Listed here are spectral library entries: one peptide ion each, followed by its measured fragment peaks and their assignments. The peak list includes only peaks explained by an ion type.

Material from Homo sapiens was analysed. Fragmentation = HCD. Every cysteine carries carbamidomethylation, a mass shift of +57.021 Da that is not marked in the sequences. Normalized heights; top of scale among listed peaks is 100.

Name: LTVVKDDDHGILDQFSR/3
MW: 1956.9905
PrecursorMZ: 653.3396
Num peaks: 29
120.0807 35 F immonium
171.1133 13 internal GI
173.1286 64 internal TV-CO
175.1191 56 y(1)
183.1130 22 internal TV-H2O
187.1442 74 a(2)
195.0879 17 internal HG
197.1284 40 b(2)-H2O
201.1235 43 internal TV
215.1393 68 b(2)
228.1707 11 internal VK
244.0928 14 internal DQ
296.1970 61 b(3)-H2O
359.1570 16 internal KDD
474.1854 18 internal KDDD
536.7819 15 y(9)++
537.2773 69 y(4)
540.7707 21 b(10)++
709.3224 18 y(12)++
709.8258 20 y(12)++ isotope
764.3664 12 y(13)-H2O++
765.3898 100 y(6)
773.3682 63 y(13)++
822.9023 64 y(14)++
872.4344 27 y(15)++
878.4734 37 y(7)
886.4551 13 b(8)
935.4937 84 y(8)
1072.5542 21 y(9)
Match probability: 0.99

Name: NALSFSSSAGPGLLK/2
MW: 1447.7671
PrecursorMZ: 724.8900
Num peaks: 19
120.0805 48 F immonium
129.1020 36 y(1)-H2O
130.0860 18 y(1)-NH3
147.1122 39 y(1)
158.0919 45 a(2)
186.0867 69 b(2)
226.1182 26 internal AGP
260.1950 18 y(2)
299.1698 59 b(3)
368.1911 14 b(4)-H2O
527.3538 18 y(5)
584.3756 30 y(6)
655.4113 18 y(7)
742.4435 22 y(8)
829.4760 34 y(9)
916.5079 64 y(10)
1063.5653 63 y(11)
1150.5981 100 y(12)
1263.6980 15 y(13)
Match probability: 0.99